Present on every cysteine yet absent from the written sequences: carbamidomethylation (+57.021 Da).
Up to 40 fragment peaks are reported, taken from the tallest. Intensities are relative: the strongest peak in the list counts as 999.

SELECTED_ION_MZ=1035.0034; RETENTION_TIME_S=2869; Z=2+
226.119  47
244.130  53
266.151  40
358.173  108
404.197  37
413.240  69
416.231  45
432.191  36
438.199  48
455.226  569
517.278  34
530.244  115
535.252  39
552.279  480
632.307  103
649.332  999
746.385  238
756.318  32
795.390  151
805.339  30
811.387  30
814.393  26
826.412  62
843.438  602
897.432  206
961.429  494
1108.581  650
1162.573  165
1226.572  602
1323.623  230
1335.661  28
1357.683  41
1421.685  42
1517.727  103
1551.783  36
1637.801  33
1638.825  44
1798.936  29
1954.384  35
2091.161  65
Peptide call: GVAGMPPFGM(ox)PPAPPPPPPQN, uncertain; GVAGM(ox)PPFGMPPAPPPPPPQN, outside chance
The site of the modification is ambiguous.
Source protein: Splicing factor 1 (SF1, Q15637)
Residues: 619-639
Precursor neutral mass: 2067.992 Da
Ions assigned for the leading candidate: int PQ (226.119) | int PPA (266.151) | y3 (358.173) | y4-NH3 (438.199) | y4 (455.226) | int PPPPQ (517.278) | y5-NH3 (535.252) | y5 (552.279) | y6-NH3 (632.307) | y6 (649.332) | y7 (746.385) | b9 (814.393) | y8-NH3 (826.412) | y8 (843.438) | b10-CH4SO (897.432) | b10 (961.429) | y11 (1108.581) | b13-CH4SO (1162.573) | b13 (1226.572) | b14 (1323.623) | b16 (1517.727)

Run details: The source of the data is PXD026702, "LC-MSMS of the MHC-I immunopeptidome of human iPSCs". Sample organism: Homo sapiens. Enzyme field: none; sample not digested. Data were collected on Q Exactive HF.